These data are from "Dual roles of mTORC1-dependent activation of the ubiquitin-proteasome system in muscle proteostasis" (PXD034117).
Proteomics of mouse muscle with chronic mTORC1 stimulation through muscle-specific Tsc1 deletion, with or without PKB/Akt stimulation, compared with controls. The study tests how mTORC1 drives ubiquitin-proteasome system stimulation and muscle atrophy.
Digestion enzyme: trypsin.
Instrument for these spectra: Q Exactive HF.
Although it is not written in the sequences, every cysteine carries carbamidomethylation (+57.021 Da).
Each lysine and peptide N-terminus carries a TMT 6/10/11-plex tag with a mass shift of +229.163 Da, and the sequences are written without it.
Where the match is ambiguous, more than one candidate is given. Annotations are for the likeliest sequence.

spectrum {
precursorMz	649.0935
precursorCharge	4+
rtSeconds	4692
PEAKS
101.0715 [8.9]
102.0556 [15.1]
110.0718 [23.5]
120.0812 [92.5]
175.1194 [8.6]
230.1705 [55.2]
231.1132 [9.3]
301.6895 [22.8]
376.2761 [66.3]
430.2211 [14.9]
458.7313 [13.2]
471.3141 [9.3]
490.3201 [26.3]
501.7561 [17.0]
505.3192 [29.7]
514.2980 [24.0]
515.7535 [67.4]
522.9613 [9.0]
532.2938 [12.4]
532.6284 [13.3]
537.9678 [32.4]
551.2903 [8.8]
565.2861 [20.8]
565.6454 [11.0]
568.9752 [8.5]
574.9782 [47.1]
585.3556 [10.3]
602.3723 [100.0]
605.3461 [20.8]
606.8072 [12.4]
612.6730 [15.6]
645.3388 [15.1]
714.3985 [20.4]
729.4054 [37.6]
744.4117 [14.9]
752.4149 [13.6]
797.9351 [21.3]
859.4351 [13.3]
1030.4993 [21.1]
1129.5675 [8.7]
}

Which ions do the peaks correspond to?
602.3723 y(3)
120.0812 F immonium
515.7535 b(7)++
376.2761 y(1)
230.1705 intact tag
505.3192 y(2)
514.2980 b(2)
110.0718 H immonium
301.6895 y(3)++
1030.4993 b(7)
565.2861 b(8)++
102.0556 E immonium
645.3388 b(3)
430.2211 b(5)++
744.4117 b(4)
859.4351 b(5)
458.7313 b(6)++
606.8072 b(9)-H2O++
1129.5675 b(8)

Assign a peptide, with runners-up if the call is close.
FHMVDGNVTGEFTDLVPEK 99%

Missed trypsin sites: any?
No, none.

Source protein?
Activator of 90 kDa heat shock protein ATPase homolog 1 (Ahsa1, Q8BK64), residues 250 to 268.

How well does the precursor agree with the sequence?
The m/z calculates to 649.0898, so the error is +5.7 ppm.

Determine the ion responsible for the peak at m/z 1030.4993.
m/z 1030.4993 represents b(7), namely the first 7 residues (FHMVDGN), charge 1+.